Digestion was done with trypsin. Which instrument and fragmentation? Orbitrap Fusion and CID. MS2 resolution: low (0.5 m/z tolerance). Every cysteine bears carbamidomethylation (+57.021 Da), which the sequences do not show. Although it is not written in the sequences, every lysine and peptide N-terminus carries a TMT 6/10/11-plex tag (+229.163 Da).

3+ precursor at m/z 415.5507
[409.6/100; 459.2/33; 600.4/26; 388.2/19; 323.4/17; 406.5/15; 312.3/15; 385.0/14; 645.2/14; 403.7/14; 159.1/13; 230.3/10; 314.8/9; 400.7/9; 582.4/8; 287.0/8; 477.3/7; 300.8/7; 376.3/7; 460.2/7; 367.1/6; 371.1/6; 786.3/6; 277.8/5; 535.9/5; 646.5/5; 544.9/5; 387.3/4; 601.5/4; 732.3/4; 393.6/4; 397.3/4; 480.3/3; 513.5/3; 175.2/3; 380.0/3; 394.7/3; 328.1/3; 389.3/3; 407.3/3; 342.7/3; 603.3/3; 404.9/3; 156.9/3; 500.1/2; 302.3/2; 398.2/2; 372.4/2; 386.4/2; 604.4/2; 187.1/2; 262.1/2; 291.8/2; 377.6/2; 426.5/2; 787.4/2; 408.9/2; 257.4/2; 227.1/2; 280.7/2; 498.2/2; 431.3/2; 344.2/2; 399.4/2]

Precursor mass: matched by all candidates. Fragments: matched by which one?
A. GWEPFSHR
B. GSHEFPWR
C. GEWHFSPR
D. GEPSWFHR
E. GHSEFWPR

Answer: D

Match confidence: almost certain
Identified fragments: y1 +R (175.2) | y2 +H (312.3) | y3 +F (459.2) | y3^2+ (230.3) | y4 +W (645.2) | y4^2+ (323.4) | y5 +S (732.3) | b1 +G (287.0) | b4 +EPS (600.4) | b5 +W (786.3) | b7^2+ +FH (535.9) | b5-H2O^2+ (385.0) | a2 (388.2) | y6-H2O^2+ or y6-NH3^2+ (406.5) | parent-H2O^3+ (409.6) | W immonium (159.1) | y3 13C (460.2) | b4 13C (601.5) | b5 13C (787.4)